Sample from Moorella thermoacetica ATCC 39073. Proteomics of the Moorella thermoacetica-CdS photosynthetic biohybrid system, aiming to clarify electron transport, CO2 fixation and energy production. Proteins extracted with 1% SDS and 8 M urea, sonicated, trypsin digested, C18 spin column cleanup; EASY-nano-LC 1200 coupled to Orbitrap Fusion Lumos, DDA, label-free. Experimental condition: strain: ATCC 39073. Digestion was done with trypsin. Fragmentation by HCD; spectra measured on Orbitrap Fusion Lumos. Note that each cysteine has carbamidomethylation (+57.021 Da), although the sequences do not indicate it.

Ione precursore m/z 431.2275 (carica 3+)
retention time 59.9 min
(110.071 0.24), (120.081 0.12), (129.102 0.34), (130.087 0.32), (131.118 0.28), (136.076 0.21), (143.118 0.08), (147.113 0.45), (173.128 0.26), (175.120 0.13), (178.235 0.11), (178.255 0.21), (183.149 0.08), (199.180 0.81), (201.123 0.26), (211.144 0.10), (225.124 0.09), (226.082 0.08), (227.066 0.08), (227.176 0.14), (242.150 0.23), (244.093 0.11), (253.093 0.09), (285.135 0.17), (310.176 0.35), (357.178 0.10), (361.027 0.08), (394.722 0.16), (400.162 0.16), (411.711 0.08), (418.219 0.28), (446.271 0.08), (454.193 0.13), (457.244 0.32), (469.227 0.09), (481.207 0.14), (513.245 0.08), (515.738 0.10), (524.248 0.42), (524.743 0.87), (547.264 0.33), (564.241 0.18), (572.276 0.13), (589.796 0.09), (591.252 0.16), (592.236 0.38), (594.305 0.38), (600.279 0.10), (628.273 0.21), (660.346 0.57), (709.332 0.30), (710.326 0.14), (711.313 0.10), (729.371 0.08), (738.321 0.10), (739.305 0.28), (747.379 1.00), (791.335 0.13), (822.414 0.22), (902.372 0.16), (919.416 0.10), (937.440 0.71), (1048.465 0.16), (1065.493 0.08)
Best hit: ILQDLDHFYK
Reliability: 0.99
Chemical formula: C61H90N14O17
Error: -0.1 ppm
Explained intensity: 56%
Cleavages seen: 9 of 9
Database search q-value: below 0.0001
Protein: AAA+ ATPase domain-containing protein (Moth_0638, Q2RKS3)
Order not fixed by the main ion series: none
Annotated peaks:
- y1, 147.113
- y2, 310.176
- y3, 457.244
- y4, 594.305
- y5, 709.332
- y6, 822.414
- y6++, 411.711
- y7, 937.440
- y7++, 469.227
- y8, 1065.493
- y9++, 589.796
- b2, 227.176
- b7++, 418.219
- y1-H2O, 129.102
- y1-NH3, 130.087
- y8-NH3, 1048.465
- y8-H2O++, 524.248
- y8-NH3++, 524.743
- a2, 199.180
- int. LQ, 242.150
- int. QD, 244.093
- int. DH, 253.093
- int. HF, 285.135
- int. LQD, 357.178
- int. DHF, 400.162
- int. DLDH, 481.207
- int. LDHF, 513.245
- imm(H), 110.071
- imm(F), 120.081
- imm(Y), 136.076